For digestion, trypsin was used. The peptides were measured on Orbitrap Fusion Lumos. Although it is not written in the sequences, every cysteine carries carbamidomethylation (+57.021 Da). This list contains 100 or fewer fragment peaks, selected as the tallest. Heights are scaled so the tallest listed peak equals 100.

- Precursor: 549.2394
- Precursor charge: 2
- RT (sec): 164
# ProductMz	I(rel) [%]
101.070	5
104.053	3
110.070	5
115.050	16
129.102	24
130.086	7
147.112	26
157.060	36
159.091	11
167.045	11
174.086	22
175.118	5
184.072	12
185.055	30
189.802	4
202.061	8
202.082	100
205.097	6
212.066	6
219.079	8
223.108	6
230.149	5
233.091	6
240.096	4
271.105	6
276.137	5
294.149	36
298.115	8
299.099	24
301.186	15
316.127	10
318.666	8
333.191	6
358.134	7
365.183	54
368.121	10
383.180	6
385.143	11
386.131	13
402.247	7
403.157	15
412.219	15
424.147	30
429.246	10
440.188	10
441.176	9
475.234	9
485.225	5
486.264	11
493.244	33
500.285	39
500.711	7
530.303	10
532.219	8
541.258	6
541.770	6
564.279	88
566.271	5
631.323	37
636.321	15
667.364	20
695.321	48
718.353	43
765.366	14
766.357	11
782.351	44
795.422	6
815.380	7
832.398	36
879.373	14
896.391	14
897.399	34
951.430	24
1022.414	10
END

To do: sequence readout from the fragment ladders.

The precursor ion (m/z 549.2394, charge 2+) has a neutral mass of 1096.464 Da.

We read the y series from the C-terminus, starting from water plus a proton (19.018):
y1 147.112: +128.094 = K
y2 294.149: +147.037 = M(+15.99)
y3 365.183: +71.034 = A
y4 493.244: +128.061 = Q
y5 564.279: +71.035 = A
y6 695.321: +131.042 = M
y7 782.351: +87.030 = S
y8 896.391: +114.040 = N
MH+ minus the last y ion: 201.08 = possibly N + S

The b-ion series, read from the N-terminus, with a start of 1.007 (one proton):
b2 202.082: +201.075 = possibly N + S
b3 316.127: +114.045 = N
b4 403.157: +87.030 = S

So far the sequence reads (201.075 Da)NSMAQAM(+15.99)K, with masses in place of the unread parts.

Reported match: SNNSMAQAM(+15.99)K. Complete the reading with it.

SN accounts for the 201.075 gap (calc. 201.075).
Peptide mass: 1096.464 Da (calculated).

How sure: secure
Annotated peaks: 101.07 Q immonium, 104.05 M immonium, 129.10 y1-H2O, 130.09 y1-NH3, 147.11 y1, 174.09 a2, 184.07 b2-H2O, 185.06 b2-NH3, 202.08 b2, 219.08 internal SM, 230.15 y2-CH4SO, 276.14 y2-H2O, 294.15 y2, 298.12 b3-H2O, 299.10 b3-NH3, 301.19 y3-CH4SO, 316.13 b3, 365.18 y3, 385.14 b4-H2O, 386.13 b4-NH3, 403.16 b4, 429.25 y4-CH4SO, 440.19 y8-NH3^2, 475.23 y4-H2O, 493.24 y4, 500.29 y5-CH4SO, 564.28 y5, 631.32 y6-CH4SO, 695.32 y6, 718.35 y7-CH4SO, 782.35 y7, 832.40 y8-CH4SO, 879.37 y8-NH3, 896.39 y8